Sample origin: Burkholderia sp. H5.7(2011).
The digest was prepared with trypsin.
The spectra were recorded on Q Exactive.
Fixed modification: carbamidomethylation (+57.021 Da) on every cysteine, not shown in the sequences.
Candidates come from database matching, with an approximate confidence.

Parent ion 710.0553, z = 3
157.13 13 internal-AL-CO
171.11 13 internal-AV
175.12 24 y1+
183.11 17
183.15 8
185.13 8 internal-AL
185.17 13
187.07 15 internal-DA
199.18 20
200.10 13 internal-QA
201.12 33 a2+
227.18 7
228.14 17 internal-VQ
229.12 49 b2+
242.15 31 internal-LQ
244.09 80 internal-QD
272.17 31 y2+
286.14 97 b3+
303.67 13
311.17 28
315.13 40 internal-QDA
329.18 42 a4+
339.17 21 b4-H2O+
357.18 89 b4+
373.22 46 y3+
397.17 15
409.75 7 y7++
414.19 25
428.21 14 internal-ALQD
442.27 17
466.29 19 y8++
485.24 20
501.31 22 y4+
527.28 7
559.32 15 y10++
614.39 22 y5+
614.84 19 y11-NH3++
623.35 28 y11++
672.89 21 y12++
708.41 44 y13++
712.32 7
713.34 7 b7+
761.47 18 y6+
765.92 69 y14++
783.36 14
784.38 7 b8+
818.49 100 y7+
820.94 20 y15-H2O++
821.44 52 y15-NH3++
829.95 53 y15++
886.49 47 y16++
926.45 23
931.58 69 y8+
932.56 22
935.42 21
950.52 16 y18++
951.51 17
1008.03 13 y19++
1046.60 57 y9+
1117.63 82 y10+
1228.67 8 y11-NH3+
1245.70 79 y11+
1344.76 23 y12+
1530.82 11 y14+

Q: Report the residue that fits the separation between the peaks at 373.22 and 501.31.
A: The step is 128.09; lysine (K) has residue mass 128.09 and matches it.

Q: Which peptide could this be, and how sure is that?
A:
1) LDGALQDAVQADIGFLKTPR [almost certain]

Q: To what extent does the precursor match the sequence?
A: The calculated m/z comes out at 710.0514, for an error of +5.5 ppm.